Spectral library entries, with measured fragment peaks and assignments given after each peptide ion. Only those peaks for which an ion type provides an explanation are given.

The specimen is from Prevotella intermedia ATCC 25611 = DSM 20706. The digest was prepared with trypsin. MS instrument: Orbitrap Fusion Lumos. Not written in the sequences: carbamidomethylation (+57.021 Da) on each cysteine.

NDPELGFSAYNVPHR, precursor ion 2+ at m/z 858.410
120.081 90 Imm-F
175.118 219 y1
199.107 151 int PE-CO
227.102 412 int PE
230.077 72 b2
327.130 104 b3
340.186 152 int PEL
392.203 90 y3-NH3
409.231 434 y3
439.146 82 b4-NH3
456.172 109 b4
472.240 92 y8(2+)
508.302 90 y4
785.407 230 y6
856.440 103 y7
943.476 449 y8
1090.544 217 y9
1147.564 999 y10
1260.648 322 y11
1389.689 133 y12
1486.744 154 y13
Reliability: 0.99